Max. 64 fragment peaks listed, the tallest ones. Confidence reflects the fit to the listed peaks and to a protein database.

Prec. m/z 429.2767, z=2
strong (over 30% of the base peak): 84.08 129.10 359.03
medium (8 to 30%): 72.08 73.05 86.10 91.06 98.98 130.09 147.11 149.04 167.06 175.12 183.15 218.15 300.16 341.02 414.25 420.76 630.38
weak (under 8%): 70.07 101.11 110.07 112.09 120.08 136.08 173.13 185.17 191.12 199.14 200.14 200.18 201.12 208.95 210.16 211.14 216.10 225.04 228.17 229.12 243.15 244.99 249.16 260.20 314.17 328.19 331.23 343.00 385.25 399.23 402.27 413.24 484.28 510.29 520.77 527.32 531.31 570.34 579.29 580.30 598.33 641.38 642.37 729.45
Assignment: KVVEAIAK
Confidence in the match: very high
PTMs: none | Elemental formula: C39H72N10O11 | Mass error: +0.7 ppm | From protein: 1-deoxy-D-xylulose-5-phosphate synthase (dxs, Q0RNZ8) | Protein's organism: Frankia alni | Measured neutral mass: 856.539 Da
Interpreted peaks:
147.11: y1
218.15: y2
331.23: y3
402.27: y4
531.31: y5
630.38: y6
729.45: y7
228.17: b2
527.32: b5
129.10: y1-H2O
130.09: y1-NH3
200.14: y2-H2O
201.12: y2-NH3
385.25: y4-NH3
210.16: b2-H2O
211.14: b2-NH3
510.29: b5-NH3
101.11: a1
200.18: a2
420.76: prec-NH3^2
300.16: internal VEA
314.17: internal EAI
328.19: internal VVE
399.23: internal VVEA
413.24: internal VEAI
72.08: imm V
84.08: imm K-NH3
86.10: imm L/I

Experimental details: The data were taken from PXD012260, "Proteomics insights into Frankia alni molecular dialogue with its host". The sample material stems from Frankia alni ACN14a. Sample conditions: strain: ACN14a. The protein sample was treated with trypsin for digestion. Source instrument: Q Exactive.